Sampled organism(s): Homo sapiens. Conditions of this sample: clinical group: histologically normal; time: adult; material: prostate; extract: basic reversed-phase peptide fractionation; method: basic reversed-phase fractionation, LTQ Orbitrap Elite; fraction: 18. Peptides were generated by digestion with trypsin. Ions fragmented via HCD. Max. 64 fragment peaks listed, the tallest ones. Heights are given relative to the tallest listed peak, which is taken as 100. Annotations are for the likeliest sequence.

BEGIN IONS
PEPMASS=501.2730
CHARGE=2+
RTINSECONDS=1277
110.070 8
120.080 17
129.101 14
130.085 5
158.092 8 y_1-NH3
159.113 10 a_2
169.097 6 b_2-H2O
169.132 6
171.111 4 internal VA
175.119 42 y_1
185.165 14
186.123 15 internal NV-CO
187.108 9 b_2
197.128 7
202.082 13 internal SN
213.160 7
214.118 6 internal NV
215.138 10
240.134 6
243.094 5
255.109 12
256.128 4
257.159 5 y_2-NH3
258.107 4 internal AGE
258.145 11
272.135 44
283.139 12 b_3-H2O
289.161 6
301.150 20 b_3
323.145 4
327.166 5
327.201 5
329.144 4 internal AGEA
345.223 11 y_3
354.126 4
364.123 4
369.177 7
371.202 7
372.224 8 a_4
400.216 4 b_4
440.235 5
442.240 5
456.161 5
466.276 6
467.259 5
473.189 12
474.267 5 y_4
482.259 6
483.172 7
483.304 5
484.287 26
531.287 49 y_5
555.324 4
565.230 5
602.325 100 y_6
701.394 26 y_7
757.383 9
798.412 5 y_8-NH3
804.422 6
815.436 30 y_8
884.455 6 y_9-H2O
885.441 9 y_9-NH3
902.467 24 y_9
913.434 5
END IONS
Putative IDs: {"VSNVAGEAVR": "99%"}
Modifications: none
Theoretical neutral mass: 1000.5302 Da
Mass error: +1.3 ppm
Share of listed intensity explained: 57%
Bonds covered: 8 of 9
Residues the ladder does not order: A8-V9